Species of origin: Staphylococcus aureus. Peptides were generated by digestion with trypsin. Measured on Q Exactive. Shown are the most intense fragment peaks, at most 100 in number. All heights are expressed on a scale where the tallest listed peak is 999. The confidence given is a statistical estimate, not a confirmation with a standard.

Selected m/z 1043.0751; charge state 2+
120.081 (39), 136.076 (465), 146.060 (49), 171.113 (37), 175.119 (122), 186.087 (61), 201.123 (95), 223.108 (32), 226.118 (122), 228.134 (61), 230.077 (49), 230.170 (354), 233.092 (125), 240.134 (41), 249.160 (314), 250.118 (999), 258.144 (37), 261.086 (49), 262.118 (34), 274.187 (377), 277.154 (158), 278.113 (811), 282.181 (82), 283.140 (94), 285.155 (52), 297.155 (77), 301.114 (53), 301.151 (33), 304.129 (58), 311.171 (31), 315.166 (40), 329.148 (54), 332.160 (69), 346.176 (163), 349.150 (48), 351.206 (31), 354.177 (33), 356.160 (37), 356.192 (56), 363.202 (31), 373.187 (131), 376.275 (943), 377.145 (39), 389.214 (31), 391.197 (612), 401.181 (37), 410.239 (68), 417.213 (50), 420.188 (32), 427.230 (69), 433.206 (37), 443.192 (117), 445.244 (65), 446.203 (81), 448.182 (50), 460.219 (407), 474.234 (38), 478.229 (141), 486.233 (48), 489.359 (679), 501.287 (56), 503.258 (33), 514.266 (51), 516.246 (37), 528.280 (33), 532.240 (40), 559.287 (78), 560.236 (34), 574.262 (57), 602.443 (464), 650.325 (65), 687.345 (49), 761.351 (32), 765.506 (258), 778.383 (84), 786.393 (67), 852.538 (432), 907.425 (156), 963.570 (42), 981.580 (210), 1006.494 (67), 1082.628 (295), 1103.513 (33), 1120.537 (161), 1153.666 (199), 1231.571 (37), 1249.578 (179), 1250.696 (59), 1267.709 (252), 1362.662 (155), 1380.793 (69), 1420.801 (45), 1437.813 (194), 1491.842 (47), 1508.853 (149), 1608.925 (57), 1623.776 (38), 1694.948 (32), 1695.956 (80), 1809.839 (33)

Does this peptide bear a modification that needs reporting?
Yes. Reportable: a TMT 6/10/11-plex tag on K17.

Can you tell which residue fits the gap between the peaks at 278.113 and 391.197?
The two peaks differ by 113.084; this matches leucine or isoleucine (L/I), residue mass 113.084.

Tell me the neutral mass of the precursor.
Applying (m/z − 1.00728) × 2 yields 2084.136 Da.

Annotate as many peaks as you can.
376.275 y1 +K(+229.16)
489.359 y2 +L
602.443 y3 +L
765.506 y4 +Y
852.538 y5 +S
981.580 y6 +E
1082.628 y7 +T
1153.666 y8 +A
1267.709 y9 +N
1380.793 y10 +L
1437.813 y11 +G
1508.853 y12 +A
1694.948 y14 +SV
278.113 b2 +NY
391.197 b3 +L
478.229 b4 +S
963.570 y6-H2O
261.086 b2-NH3
373.187 b3-H2O
460.219 b4-H2O
559.287 b5-H2O
687.345 b7-H2O
250.118 a2
363.202 a3
171.113 int VA
186.087 int NA
201.123 int LS
228.134 int LN
240.134 int SVA-H2O
249.160 int YL-CO
258.144 int SVA
277.154 int YL
285.155 int GLN
315.166 int SVAG
356.192 int AGLN
136.076 imm(Y)
230.170 whole tag

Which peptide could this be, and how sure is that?
NYLSVAGLNATESYLLK(+229.16) (0.99)